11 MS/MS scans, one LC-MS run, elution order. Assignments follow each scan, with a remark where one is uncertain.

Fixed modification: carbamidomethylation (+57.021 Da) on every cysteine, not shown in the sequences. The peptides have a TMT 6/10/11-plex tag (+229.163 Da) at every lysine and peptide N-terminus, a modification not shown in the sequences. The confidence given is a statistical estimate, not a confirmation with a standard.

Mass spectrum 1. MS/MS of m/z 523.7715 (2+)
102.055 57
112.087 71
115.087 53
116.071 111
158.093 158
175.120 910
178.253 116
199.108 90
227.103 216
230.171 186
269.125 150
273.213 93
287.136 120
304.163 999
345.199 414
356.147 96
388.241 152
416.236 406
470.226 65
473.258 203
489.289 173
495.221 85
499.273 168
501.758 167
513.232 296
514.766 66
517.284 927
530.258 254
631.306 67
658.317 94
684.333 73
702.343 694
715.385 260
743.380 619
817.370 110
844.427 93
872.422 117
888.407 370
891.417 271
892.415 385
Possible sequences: {"DATPEER": "99%"}
Modified residues: only the fixed ones
Protein: Bifunctional protein GlmU (glmU, B8FY55)
Observed mass: 1045.528 Da
What each peak is: y2 at 304.16, b3 at 517.28, y1 at 175.12, y6 at 702.34, b5 at 743.38, b1 at 345.20, b2 at 416.24, y4-NH3 at 513.23, a5 at 715.39, y4 at 530.26, internal PE at 227.10, tag ion at 230.17, a3 at 489.29, b3-H2O at 499.27, y1-NH3 at 158.09, a2 at 388.24, y2-NH3 at 287.14, b6 at 872.42, internal PEE at 356.15, a6 at 844.43, internal TP at 199.11, y6-H2O at 684.33, imm. R-NH3 at 112.09, y5 at 631.31, p-H2O++ at 514.77, imm. E at 102.06

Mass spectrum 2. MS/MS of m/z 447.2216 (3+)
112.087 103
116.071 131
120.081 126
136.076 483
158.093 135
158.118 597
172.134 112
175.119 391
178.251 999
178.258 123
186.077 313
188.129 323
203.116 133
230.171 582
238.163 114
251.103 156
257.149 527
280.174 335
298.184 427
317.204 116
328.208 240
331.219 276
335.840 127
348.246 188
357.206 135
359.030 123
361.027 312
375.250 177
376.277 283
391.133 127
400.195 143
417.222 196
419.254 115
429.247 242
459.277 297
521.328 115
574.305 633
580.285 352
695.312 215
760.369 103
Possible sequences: {"TQDADYNQR": "99%"}
Modified residues: only the fixed ones
Protein: FMN-binding domain protein (Dhaf_3775, B8FRN1)
Observed mass: 1338.643 Da
What each peak is: b3 at 574.31, tag ion at 230.17, imm. Y at 136.08, y1 at 175.12, y4 at 580.29, b2 at 459.28, b1 at 331.22, y5 at 695.31, y3 at 417.22, y3-NH3 at 400.20, y1-NH3 at 158.09, imm. R-NH3 at 112.09, b5 at 760.37

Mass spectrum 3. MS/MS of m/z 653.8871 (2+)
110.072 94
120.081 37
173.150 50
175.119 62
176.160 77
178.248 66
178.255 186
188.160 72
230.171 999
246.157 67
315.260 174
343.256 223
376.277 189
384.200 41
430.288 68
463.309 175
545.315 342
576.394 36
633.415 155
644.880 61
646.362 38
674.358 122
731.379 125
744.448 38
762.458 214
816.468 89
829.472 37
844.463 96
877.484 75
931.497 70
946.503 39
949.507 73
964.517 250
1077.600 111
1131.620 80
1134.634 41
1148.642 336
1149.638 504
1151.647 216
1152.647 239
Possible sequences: {"LSDEGLSK": "99%"}
Modified residues: only the fixed ones
Protein: Glycosyl transferase family 8 (Dhaf_1294, B8G232)
Observed mass: 1305.760 Da
What each peak is: tag ion at 230.17, b3 at 545.32, y7 at 964.52, b1 at 343.26, y5 at 762.46, y1 at 376.28, y2 at 463.31, a1 at 315.26, y4 at 633.42, b5 at 731.38, b4 at 674.36, b6 at 844.46, a6 at 816.47, y6 at 877.48, b7 at 931.50, b2 at 430.29, p-H2O++ at 644.88, y7-H2O at 946.50, a4 at 646.36, y5-H2O at 744.45, y3 at 576.39

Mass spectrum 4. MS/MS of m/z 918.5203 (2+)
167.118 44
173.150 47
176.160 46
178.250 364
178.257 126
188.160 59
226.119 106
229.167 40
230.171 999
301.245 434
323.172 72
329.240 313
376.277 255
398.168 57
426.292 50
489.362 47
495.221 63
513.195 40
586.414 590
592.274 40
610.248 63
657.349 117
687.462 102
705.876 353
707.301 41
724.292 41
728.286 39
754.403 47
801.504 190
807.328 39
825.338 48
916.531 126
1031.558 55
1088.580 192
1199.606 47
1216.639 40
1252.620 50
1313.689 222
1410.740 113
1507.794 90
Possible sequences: {"VPPPQGDDNTPLK": "99%"}
Modified residues: only the fixed ones
Protein: Elongation factor 4 (lepA, B8FUP2)
Observed mass: 1835.026 Da
What each peak is: tag ion at 230.17, y3 at 586.41, a1 at 301.25, y11++ at 705.88, b1 at 329.24, y1 at 376.28, y10 at 1313.69, y8 at 1088.58, y5 at 801.50, y6 at 916.53, y10++ at 657.35, y11 at 1410.74, internal PQ at 226.12, y4 at 687.46, y12 at 1507.79, internal PPQ at 323.17, internal PPQGD at 495.22, internal PPQGDD at 610.25, internal PQGD at 398.17, y7 at 1031.56, b2 at 426.29, y2 at 489.36, y12++ at 754.40, y9-NH3 at 1199.61, internal PQGDD at 513.20, internal PPPQGD at 592.27, y9 at 1216.64

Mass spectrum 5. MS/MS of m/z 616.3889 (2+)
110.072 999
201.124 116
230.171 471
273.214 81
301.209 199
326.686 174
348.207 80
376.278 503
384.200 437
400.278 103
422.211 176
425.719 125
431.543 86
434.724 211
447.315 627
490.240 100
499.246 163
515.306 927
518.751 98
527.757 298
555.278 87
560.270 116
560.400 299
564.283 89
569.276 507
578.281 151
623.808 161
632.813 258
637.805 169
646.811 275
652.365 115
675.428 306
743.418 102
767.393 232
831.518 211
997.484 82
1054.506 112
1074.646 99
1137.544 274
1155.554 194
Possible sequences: {"AVVDELK": "50%", "ALEEIAK": "10%"}
Observed mass: 1230.763 Da
What each peak is (first sequence): y1 at 376.28, tag ion at 230.17, b1 at 301.21, b2 at 400.28, b5 at 743.42, a1 at 273.21

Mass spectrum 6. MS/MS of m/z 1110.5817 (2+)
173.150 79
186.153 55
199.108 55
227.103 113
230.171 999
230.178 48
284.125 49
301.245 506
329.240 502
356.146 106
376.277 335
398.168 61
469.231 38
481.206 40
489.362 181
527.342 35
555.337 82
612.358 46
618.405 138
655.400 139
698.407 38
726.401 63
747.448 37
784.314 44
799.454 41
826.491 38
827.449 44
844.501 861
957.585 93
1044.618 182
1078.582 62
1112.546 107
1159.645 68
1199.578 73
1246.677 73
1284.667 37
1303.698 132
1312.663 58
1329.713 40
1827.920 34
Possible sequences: {"VPEGNTM(ox)SDSLPEEIK": "99%"}
Modified residues: oxidation on M7
Protein: Elongation factor G (Dhaf_2972, B8FYS2)
Observed mass: 2219.149 Da
What each peak is: tag ion at 230.17, y5 at 844.50, a1 at 301.25, b1 at 329.24, y1 at 376.28, y7 at 1044.62, y2 at 489.36, y3 at 618.41, internal PE at 227.10, b9-CH4SO at 1112.55, internal PEE at 356.15, y6 at 957.59, b3 at 555.34, y9 at 1246.68, b10-CH4SO at 1199.58, y8 at 1159.65, b5 at 726.40, p-CH4SO++ at 1078.58, internal PEGN at 398.17, b11-CH4SO at 1312.66, internal PE-CO at 199.11, internal PEG at 284.13, b4 at 612.36, b6 at 827.45, a6 at 799.45, y10-CH4SO at 1329.71, y5-H2O at 826.49, a5 at 698.41, internal LPEE at 469.23, y4 at 747.45, a3 at 527.34, y15-CH4SO at 1827.92

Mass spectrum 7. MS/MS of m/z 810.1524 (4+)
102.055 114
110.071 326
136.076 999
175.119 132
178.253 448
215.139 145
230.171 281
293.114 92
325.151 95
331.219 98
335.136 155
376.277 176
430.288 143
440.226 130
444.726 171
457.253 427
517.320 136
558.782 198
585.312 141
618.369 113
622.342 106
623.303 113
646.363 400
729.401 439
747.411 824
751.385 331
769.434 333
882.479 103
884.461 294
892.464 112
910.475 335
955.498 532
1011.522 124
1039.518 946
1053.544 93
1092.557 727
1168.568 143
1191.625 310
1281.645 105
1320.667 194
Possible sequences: {"TVSETYELEYGSDTLEVHADAIQPGQR": "99%"}
Modified residues: only the fixed ones
Protein: Adenine phosphoribosyltransferase (apt, B8FQU0)
Observed mass: 3236.580 Da
What each peak is: imm. Y at 136.08, b7 at 1039.52, b5 at 747.41, y10 at 1092.56, y9 at 955.50, b5-H2O at 729.40, y4 at 457.25, b4 at 646.36, b6 at 910.48, y7 at 769.43, imm. H at 110.07, y11 at 1191.63, y8 at 884.46, tag ion at 230.17, y12 at 1320.67, internal TL at 215.14, b2 at 430.29, b19-H2O++ at 1168.57, y5 at 585.31, b3 at 517.32, y1 at 175.12, y4-NH3 at 440.23, a7 at 1011.52, imm. E at 102.06, a4 at 618.37, b6-H2O at 892.46, b9 at 1281.65, a6 at 882.48, b1 at 331.22, internal YE at 293.11

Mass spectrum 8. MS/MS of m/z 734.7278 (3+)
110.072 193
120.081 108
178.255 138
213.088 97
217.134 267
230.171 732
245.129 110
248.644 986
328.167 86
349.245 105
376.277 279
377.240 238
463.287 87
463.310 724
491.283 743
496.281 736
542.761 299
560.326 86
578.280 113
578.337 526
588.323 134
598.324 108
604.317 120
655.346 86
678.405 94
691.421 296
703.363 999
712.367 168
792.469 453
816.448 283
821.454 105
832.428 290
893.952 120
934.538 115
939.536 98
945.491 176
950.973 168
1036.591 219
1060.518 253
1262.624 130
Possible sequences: {"TDSALDHDALLLYLQER": "90%"}
Modified residues: only the fixed ones
Protein: Chromosomal replication initiator DnaA domain protein (Dhaf_2996, B8FYU6)
Observed mass: 2201.162 Da
What each peak is: tag ion at 230.17, b8++ at 542.76, b6 at 832.43, imm. H at 110.07, b4 at 604.32, y7 at 934.54, b9++ at 578.28, y6 at 821.45

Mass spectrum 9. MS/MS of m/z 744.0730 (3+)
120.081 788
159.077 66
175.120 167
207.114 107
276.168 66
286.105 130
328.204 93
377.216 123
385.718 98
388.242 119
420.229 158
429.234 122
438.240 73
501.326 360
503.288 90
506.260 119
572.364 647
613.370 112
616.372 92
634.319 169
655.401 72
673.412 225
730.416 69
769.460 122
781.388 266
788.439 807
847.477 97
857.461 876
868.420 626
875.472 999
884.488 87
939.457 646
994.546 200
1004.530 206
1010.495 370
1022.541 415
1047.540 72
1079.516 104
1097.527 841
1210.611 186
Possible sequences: {"CILNSTEVTVDGVPVEIR": "90%"}
Modified residues: only the fixed ones
Protein: Methyltransferase type 12 (Dhaf_4464, B8FVR5)
Observed mass: 2229.197 Da
What each peak is: y1 at 175.12, y7 at 769.46, y5 at 613.37, b3 at 616.37, b2 at 503.29, y8 at 884.49, b7 at 1047.54, b4 at 730.42
Further peaks fit a co-eluting peptide: ASLATDSFLSAASFQETTR, charge 3, m/z 744.72; its peaks: y2 at 276.17, y3 at 377.22, b2 at 388.24, b3 at 501.33, y4 at 506.26, b4 at 572.36, y5 at 634.32, b5 at 673.41, y6 at 781.39, b6 at 788.44, y7 at 868.42, b7 at 875.47, y8 at 939.46, y9 at 1010.50, b8 at 1022.54, y10 at 1097.53, y11 at 1210.61

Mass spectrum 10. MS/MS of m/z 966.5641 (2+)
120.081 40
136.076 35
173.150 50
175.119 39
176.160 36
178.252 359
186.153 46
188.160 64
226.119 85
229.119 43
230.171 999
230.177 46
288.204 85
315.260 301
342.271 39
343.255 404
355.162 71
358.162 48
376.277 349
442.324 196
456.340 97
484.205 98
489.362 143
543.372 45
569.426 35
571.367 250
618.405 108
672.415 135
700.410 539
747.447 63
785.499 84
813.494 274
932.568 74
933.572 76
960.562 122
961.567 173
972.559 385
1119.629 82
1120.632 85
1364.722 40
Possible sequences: {"IVEELFPQEEIK": "99%"}
Modified residues: only the fixed ones
Protein: Phosphoribulokinase/uridine kinase (Dhaf_3054, B8G016)
Observed mass: 1931.114 Da
What each peak is: tag ion at 230.17, b4 at 700.41, b1 at 343.26, y6 at 972.56, y1 at 376.28, a1 at 315.26, b5 at 813.49, b3 at 571.37, b2 at 442.32, y2 at 489.36, a4 at 672.42, b6 at 960.56, y3 at 618.41, internal PQEE at 484.21, internal PQ at 226.12, y7 13C at 1120.63, a5 at 785.50, y7 at 1119.63, a6 13C at 933.57, a6 at 932.57, internal PQE at 355.16, y4 at 747.45, internal VEE at 358.16, a3 at 543.37, internal VE at 229.12, imm. F at 120.08

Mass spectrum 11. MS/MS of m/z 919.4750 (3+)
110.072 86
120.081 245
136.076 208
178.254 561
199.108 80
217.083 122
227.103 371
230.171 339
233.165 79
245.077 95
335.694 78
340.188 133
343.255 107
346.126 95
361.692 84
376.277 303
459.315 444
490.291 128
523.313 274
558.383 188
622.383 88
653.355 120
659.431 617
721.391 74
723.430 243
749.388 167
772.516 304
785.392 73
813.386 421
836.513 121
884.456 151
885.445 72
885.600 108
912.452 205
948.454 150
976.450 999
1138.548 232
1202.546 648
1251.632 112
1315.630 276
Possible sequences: {"LM(ox)YCYPELFTDELITVM(ox)K": "99%"}
Modified residues: oxidation on M2 and oxidation on M17
Protein: Ribosomal protein uS12 methylthiotransferase RimO (rimO, Q24W37)
Observed mass: 2755.403 Da
What each peak is: b5 at 976.45, b7 at 1202.55, y4-CH4SO at 659.43, y2-CH4SO at 459.32, b4 at 813.39, internal PE at 227.10, tag ion at 230.17, y5-CH4SO at 772.52, y1 at 376.28, b8 at 1315.63, y2 at 523.31, imm. F at 120.08, y4 at 723.43, b7-CH4SO at 1138.55, imm. Y at 136.08, b5-CH4SO at 912.45, y3-CH4SO at 558.38, b4-CH4SO at 749.39, a5 at 948.45, internal PEL at 340.19, b2 at 490.29, internal TD at 217.08, y5 at 836.51, b3 at 653.36, b8-CH4SO at 1251.63, y6-CH4SO at 885.60, b1 at 343.26, internal DE at 245.08, internal TDE at 346.13, y3 at 622.38, internal PE-CO at 199.11, y10++ at 721.39, a4 at 785.39

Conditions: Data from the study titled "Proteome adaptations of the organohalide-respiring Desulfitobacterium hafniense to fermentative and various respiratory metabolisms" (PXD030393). The sample was prepared from Desulfitobacterium hafniense DCB-2. Experimental condition: strain: DCB-2; material: cells; extract: OFF-Gel peptide fraction; fraction: 01. Proteins were proteolysed with trypsin. MS instrument: Orbitrap Fusion Lumos | fragmentation: HCD.